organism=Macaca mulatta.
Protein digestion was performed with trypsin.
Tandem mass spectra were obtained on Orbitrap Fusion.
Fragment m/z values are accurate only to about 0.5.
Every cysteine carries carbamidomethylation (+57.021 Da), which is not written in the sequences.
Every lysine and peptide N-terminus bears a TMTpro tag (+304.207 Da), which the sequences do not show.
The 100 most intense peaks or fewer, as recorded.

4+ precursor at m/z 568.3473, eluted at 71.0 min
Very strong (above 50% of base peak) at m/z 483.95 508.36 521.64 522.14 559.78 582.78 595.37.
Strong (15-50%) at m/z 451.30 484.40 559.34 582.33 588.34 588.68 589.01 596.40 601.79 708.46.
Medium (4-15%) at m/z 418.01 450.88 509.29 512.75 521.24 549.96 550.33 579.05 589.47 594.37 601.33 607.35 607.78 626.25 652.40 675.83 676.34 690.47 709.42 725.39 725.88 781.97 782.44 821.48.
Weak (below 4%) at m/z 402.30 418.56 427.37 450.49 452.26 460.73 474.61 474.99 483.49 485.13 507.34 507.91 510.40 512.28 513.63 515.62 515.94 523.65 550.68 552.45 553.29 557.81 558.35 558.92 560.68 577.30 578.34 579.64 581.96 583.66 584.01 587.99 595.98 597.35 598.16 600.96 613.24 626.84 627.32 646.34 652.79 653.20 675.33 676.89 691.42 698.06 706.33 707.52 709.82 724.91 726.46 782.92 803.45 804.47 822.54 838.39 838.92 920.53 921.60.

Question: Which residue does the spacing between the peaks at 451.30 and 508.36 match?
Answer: Spacing 57.06 -> glycine (G), residue mass 57.02.

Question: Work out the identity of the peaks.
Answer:
ion	m/z
b8+++	521.64
y3	595.37
y2	508.36
b7+++	483.95
b10+++	588.68
b9+++	559.34
y1	451.30
y4	708.46
b6+++	450.88
y2 isotope	509.29
y5	821.48
b7++	725.39
b6++	675.83
y4-H2O	690.47
b8++	781.97
y1 isotope	452.26
y6	920.53
y5 isotope	822.54
y6 isotope	921.60

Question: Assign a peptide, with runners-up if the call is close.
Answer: KDFDHVVLLSGK
Reliability: 98%

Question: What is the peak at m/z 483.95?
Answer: What appears at m/z 483.95 is b7+++, namely the first 7 residues (KDFDHVV), charge 3+.